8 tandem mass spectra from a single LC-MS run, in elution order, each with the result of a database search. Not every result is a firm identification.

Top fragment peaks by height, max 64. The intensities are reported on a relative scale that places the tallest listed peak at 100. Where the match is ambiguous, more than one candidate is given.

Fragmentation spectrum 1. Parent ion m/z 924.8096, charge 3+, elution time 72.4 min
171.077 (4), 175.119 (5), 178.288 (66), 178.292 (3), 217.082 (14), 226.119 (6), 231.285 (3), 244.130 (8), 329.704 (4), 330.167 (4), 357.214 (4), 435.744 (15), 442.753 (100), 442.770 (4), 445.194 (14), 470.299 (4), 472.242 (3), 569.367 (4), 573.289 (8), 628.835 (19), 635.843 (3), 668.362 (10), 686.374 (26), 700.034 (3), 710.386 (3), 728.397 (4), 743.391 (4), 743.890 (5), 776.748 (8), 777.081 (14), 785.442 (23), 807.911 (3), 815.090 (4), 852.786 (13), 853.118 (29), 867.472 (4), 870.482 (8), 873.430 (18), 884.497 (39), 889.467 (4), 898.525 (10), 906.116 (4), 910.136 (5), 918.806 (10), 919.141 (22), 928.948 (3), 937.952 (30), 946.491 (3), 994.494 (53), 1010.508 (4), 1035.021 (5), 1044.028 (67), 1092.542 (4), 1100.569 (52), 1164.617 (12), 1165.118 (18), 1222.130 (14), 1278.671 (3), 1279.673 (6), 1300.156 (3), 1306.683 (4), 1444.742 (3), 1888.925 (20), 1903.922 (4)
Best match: TDLDKLVIEMETNGTIDPEE(me)AIRR (uncertain); or TDLDKLVIEMETNGTIDPEEAIR(me)R (outside chance); or TDLDKLVIEMETNGTIDPE(me)EAIRR (outside chance)
Source protein: DNA-directed RNA polymerase subunit alpha (rpoA, P0A7Z6) | Residues: 196-219
Matched peaks, taking the likeliest candidate: 442.753 is y7++, 1044.028 is y18++, 994.494 is y17++, 1100.569 is y19++, 884.497 is y7, 937.952 is y16++, 853.118 is y22+++ isotope, 686.374 is b6, 785.442 is b7, 919.141 is precursor-NH3+++, 1888.925 is b17, 1165.118 is y20++ isotope, 873.430 is y15++, 445.194 is b4, 217.082 is b2, 1222.130 is y21++, 852.786 is y22+++, 1164.617 is y20++, 918.806 is precursor-H2O+++, 898.525 is b8, 668.362 is b6-H2O, 573.289 is b5, 244.130 is DK internal, 743.890 is y13++ isotope, 1035.021 is y18-H2O++, 175.119 is y1, 357.214 is LDK internal, 329.704 is y5++, 743.391 is y13++, 815.090 is y21+++, 330.167 is b3, 867.472 is y7-NH3, 470.299 is LDKL internal, 635.843 is y11++, 807.911 is y14++, 928.948 is y16-H2O++, 710.386 is PEE(me)AIR internal, 472.242 is DLDK internal, 1278.671 is y22++

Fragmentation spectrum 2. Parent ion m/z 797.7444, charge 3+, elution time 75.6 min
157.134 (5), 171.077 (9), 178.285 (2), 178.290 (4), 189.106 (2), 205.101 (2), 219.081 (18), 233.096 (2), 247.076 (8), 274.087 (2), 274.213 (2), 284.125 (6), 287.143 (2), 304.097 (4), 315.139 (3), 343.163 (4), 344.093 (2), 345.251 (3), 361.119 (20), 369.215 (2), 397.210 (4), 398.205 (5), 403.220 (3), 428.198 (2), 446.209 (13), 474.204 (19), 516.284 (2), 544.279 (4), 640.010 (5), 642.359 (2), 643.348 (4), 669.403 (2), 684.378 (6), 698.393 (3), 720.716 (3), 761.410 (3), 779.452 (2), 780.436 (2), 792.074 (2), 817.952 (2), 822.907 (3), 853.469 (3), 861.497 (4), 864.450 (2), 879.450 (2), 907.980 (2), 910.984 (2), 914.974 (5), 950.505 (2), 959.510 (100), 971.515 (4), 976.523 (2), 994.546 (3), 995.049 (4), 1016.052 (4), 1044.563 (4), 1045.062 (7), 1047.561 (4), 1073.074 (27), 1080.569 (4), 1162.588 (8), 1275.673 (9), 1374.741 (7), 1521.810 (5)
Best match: no confident match

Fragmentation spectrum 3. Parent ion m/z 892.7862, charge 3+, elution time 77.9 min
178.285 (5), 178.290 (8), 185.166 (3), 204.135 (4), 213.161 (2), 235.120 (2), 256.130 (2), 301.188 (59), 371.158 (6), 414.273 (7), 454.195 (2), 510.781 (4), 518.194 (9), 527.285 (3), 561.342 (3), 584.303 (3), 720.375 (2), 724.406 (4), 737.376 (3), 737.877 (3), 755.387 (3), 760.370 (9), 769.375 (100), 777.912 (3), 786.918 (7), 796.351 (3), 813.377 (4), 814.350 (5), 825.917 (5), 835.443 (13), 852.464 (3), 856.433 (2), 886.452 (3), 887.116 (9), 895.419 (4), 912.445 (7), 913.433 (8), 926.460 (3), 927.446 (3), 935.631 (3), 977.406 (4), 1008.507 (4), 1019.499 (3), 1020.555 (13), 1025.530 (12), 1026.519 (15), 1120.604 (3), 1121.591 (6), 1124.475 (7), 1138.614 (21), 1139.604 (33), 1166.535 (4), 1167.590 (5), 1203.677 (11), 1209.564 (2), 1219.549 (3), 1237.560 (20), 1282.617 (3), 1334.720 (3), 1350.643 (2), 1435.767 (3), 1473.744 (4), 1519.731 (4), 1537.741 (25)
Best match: IVDAQGNDVLIPGTDM(ox)PAQYFLPGK picked at isotope +1 (probable)
Mods: oxidation on M16 | Molecular formula: C120H187N29O38S | Theoretical neutral mass: 2674.3313 Da | Source protein: DNA-directed RNA polymerase subunit beta' (rpoC, P0A8T8) | Residues: 1080-1104
Matched peaks: 769.375 is y14++, 301.188 is y3, 1537.741 is y14, 1138.614 is b11, 1020.555 is y9, 835.443 is y7-NH3, 1025.530 is b10, 760.370 is y14-H2O++, 518.194 is PGTDM(ox) internal, 414.273 is y4, 912.445 is b9, 371.158 is PGTD internal, 1121.591 is b11-NH3, 825.917 is y15++, 1167.590 is y10, 204.135 is y2, 813.377 is b8, 1473.744 is y14-CH4SO, 1008.507 is b10-NH3, 510.781 is y9++, 724.406 is y6, 895.419 is b9-NH3, 1519.731 is y14-H2O, 185.166 is a2, 737.877 is y14-CH4SO++ isotope, 886.452 is precursor-H2O+++, 737.376 is y14-CH4SO++, 561.342 is y5, 1282.617 is y11, 584.303 is b6, 852.464 is y7, 796.351 is b8-NH3, 1120.604 is b11-H2O, 527.285 is b5, 213.161 is b2, 720.375 is PAQYFL internal, 256.130 is PGT internal

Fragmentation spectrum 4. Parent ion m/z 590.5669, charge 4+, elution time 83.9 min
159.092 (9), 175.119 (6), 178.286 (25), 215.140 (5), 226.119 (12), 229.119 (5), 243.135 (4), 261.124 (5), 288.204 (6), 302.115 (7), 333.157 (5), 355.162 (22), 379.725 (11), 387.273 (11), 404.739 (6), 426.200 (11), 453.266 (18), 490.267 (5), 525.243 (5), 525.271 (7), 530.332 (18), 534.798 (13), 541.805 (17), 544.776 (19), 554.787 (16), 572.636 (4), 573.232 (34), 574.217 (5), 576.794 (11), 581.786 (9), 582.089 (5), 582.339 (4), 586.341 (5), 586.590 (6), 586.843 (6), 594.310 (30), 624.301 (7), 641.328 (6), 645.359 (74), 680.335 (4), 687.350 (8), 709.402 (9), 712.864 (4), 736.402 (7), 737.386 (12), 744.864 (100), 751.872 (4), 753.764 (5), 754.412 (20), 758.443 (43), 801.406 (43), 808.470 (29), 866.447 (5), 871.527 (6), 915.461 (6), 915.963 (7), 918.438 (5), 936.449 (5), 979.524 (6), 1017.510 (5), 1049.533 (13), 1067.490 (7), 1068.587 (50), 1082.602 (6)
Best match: KM(ox)VEREEAVVWDILDE(me)VIR (probable)
Mods: oxidation on M2 and methylation on E16 | Molecular formula: C104H171N27O33S | Theoretical neutral mass: 2358.2253 Da | Source protein: DNA-directed RNA polymerase subunit beta' (rpoC, P0A8T8) | Residues: 399-417
Matched peaks: 744.864 is b12++, 645.359 is y5, 758.443 is y6, 801.406 is b13++, 594.310 is b10++, 544.776 is b9++, 530.332 is y4, 387.273 is y3, 379.725 is y6++, 159.092 is imm W, 687.350 is b11++, 915.963 is b15++ isotope, 302.115 is WD internal, 288.204 is y2, 175.119 is y1, 871.527 is y7, 915.461 is b15++, 215.140 is E(me)V-CO internal, 229.119 is VE internal, 918.438 is b7, 243.135 is E(me)V internal

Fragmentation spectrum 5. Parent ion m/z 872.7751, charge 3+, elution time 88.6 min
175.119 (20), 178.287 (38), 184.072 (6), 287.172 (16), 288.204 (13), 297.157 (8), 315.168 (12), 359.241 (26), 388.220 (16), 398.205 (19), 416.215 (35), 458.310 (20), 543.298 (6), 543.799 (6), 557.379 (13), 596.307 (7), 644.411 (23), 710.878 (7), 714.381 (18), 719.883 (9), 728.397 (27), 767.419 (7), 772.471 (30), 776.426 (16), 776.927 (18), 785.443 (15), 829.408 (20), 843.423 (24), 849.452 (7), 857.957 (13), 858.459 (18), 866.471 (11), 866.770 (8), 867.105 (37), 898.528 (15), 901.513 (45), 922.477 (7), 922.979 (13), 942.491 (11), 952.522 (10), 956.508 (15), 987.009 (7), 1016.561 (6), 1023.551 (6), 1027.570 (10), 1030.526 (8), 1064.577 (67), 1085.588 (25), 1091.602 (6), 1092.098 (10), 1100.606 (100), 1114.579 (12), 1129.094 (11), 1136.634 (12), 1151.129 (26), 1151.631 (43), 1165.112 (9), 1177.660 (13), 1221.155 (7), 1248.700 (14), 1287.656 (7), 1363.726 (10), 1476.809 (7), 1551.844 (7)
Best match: TDLDKLVIEMETNGTIDPE(me)EAIR (outside chance); or TDLDKLVIEMETNGTIDPEE(me)AIR (outside chance); or TDLDKLVIEMETNGTID(me)PEEAIR (outside chance)
Source protein: DNA-directed RNA polymerase subunit alpha (rpoA, P0A7Z6) | Residues: 196-218
Matched peaks, taking the likeliest candidate: 867.105 is precursor-NH3+++, 728.397 is y6, 359.241 is y3, 843.423 is y7, 175.119 is y1, 785.443 is b7, 956.508 is y8, 898.528 is b8, 288.204 is y2, 1114.579 is y10, 1027.570 is b9, 866.770 is precursor-H2O+++, 1287.656 is b11

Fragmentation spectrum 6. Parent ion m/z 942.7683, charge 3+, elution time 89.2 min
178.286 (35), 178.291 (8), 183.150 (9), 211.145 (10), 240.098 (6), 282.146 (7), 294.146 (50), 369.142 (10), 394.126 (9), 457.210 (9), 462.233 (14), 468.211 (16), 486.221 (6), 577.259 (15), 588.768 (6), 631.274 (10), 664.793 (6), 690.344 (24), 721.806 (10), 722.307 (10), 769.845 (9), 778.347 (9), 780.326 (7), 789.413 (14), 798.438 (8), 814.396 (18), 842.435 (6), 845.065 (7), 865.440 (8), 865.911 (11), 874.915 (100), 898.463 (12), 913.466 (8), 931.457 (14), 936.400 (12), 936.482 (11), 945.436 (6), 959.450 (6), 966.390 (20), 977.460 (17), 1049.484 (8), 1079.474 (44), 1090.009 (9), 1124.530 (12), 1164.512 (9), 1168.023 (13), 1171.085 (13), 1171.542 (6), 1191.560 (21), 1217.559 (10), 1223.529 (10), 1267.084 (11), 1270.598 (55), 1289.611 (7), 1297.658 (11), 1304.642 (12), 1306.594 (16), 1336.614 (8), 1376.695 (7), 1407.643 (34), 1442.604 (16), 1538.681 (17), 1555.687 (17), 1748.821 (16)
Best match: EQEVYMGEIPLMTDN(-nh3)GTFVINGTER (outside chance); or EQEVYMGEIPLMTDNGTFVIN(-nh3)GTER (outside chance)
Matched peaks, taking the likeliest candidate: 1079.474 is b9, 966.390 is b8, 468.211 is b4-H2O, 462.233 is y4, 865.911 is y16-NH3++, 631.274 is b5-H2O, 369.142 is b3-H2O, 1289.611 is b11, 780.326 is b6, 240.098 is b2-H2O, 486.221 is b4

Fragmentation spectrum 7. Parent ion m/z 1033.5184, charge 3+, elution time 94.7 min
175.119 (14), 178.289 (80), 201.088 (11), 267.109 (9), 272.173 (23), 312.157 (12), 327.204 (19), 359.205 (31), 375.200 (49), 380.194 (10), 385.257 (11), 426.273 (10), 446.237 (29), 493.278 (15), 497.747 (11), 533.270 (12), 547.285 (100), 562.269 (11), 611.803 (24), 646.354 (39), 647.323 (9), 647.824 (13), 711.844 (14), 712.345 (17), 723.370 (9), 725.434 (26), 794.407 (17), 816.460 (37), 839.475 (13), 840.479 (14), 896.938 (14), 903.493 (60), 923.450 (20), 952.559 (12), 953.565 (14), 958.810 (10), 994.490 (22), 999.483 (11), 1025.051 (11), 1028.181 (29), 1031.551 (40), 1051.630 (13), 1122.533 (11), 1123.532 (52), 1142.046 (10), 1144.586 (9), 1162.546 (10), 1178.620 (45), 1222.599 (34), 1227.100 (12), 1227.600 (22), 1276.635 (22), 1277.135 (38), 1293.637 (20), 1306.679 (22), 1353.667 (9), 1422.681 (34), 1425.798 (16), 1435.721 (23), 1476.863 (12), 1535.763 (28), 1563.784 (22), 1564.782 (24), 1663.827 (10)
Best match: HEIISE(me)AEAEVAEIQEQFQSGLVTAGE(me)R (probable)
Mods: methylation on E6 and methylation on E27 | Molecular formula: C133H212N36O49 | Theoretical neutral mass: 3097.5204 Da | Source protein: DNA-directed RNA polymerase subunit beta' (rpoC, P0A8T8) | Residues: 651-678
Matched peaks: 547.285 is y5, 903.493 is y9, 1123.532 is b10, 375.200 is y3, 1178.620 is y11, 1031.551 is y10, 646.354 is y6, 1277.135 is b23++ isotope, 816.460 is y8, 1222.599 is b11, 1422.681 is b13, 446.237 is y4, 1535.763 is b14, 1564.782 is y14 isotope, 611.803 is b11++, 1435.721 is y13, 1563.784 is y14, 1227.600 is b22++ isotope, 1306.679 is y12, 994.490 is b9, 1276.635 is b23++, 1293.637 is b12, 923.450 is b8, 712.345 is b13++ isotope, 794.407 is b7, 493.278 is b4, 896.938 is b16++, 175.119 is y1, 711.844 is b13++, 647.824 is b12++ isotope, 1227.100 is b22++, 201.088 is AE internal, 497.747 is b9++, 562.269 is b10++, 1663.827 is b15, 1142.046 is b20++, 380.194 is b3, 723.370 is b6, 647.323 is b12++, 1353.667 is b25-H2O++, 267.109 is b2

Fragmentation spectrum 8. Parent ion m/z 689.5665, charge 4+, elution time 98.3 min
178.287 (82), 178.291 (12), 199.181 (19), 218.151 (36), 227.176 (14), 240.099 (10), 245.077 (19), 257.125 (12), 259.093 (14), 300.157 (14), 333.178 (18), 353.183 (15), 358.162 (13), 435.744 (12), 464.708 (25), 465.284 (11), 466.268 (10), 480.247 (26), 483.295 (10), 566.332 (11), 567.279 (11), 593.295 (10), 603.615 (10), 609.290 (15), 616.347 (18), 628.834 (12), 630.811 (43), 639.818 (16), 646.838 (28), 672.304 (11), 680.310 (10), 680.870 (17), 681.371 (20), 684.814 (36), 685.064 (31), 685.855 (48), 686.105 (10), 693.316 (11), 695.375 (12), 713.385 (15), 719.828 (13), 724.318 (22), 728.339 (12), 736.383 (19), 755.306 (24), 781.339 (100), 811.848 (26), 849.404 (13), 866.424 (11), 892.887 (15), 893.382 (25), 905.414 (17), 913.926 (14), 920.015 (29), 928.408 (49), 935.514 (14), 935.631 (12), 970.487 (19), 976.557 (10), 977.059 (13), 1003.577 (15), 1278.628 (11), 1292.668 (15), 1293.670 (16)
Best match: QQILTEEQYLDALEEFGDEFDAK, carrying an aluminium ion in place of three protons (+23.958 Da) at an undetermined site (probable)
Source protein: DNA-directed RNA polymerase subunit beta' (rpoC, P0A8T8) | Residues: 157-179
Matched peaks: 781.339 is y7, 928.408 is y8, 218.151 is y2, 685.064 is precursor-H2O++++, 811.848 is y14++, 480.247 is y4, 893.382 is y15++, 464.708 is y8++, 755.306 is y13++, 724.318 is y6, 245.077 is DE internal, 970.487 is b8, 199.181 is IL-CO internal, 333.178 is y3, 353.183 is b3-NH3, 713.385 is b6, 609.290 is y5, 227.176 is IL internal, 259.093 is EE internal, 300.157 is LDA internal, 257.125 is b2, 695.375 is b6-H2O, 465.284 is b4-H2O, 566.332 is b5-H2O, 483.295 is b4, 240.099 is b2-NH3, 466.268 is b4-NH3

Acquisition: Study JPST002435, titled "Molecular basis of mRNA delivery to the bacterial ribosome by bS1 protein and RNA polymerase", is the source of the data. The sample comes from Escherichia coli. Sample details: fraction: peptide SEC fraction 7. The peptides come from proteins digested with trypsin. MS instrument: Orbitrap Fusion Lumos | fragmentation: HCD.